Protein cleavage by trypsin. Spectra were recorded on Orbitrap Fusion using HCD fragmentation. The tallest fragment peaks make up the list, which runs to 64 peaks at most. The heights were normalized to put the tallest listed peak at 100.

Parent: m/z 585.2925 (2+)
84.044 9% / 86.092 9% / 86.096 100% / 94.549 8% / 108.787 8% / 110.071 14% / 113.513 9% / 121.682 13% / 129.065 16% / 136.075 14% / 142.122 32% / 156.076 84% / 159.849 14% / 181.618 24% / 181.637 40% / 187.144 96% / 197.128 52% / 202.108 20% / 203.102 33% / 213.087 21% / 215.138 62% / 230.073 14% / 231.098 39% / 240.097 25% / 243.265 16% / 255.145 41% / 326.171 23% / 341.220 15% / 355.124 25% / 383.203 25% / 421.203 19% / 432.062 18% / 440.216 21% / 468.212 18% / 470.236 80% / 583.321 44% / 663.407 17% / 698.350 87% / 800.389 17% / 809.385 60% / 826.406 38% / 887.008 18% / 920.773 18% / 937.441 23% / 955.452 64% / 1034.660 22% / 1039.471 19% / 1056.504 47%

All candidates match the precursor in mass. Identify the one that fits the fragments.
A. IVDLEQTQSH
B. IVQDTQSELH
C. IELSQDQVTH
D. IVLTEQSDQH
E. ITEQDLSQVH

Answer: E
Matching b and y ions: 2 for A, 3 for B, 2 for C, 2 for D and 10 for E.

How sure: 99%
Marked peaks:
156.076 → y1
255.145 → y2
383.203 → y3
470.236 → y4
583.321 → y5
698.350 → y6
826.406 → y7
955.452 → y8
1056.504 → y9
215.138 → b2
809.385 → y7-NH3
937.441 → y8-H2O
1039.471 → y9-NH3
197.128 → b2-H2O
326.171 → b3-H2O
187.144 → a2
203.102 → int(TE-CO)
213.087 → int(TE-H2O)
231.098 → int(TE)
84.044 → E-H2O immonium
86.096 → L/I immonium
110.071 → H immonium